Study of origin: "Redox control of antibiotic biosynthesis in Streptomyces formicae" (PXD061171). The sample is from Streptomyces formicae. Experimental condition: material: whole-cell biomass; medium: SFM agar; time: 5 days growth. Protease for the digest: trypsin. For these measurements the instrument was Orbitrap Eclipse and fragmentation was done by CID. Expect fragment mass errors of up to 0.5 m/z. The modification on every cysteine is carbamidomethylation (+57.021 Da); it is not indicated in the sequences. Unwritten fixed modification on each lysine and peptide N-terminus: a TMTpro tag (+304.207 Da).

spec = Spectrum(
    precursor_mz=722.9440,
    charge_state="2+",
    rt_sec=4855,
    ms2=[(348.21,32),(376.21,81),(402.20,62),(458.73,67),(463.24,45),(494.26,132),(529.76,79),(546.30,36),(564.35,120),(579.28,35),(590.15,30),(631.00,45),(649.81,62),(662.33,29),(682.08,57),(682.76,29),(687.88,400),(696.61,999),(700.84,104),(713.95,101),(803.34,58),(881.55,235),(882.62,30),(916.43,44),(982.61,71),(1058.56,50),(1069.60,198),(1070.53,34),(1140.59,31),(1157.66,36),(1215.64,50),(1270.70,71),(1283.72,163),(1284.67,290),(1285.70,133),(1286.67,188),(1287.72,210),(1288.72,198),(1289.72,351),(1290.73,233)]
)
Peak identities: y9 (881.55), y10 +T (982.61), y11 +S (1069.60), b1 +A (376.21), b2 +S (463.24), b3 +T (564.35), b6 +PAA (803.34), b7 +L (916.43), b9 +AA (1058.56), b10 +V (1157.66), b11 +L (1270.70), b3-H2O (546.30), a1 (348.21), precursor-H2O 2+ (713.95), y9 isotope (882.62), y11 isotope (1070.53)
Proposed peptide: ASTPAALAAVLR
P(correct): 99%
Formula: C58[13C]7H114N16[15N]2O18; Monoisotopic mass: 1443.8734 Da; Explained intensity: 24%; Neutral mass: 1443.873 Da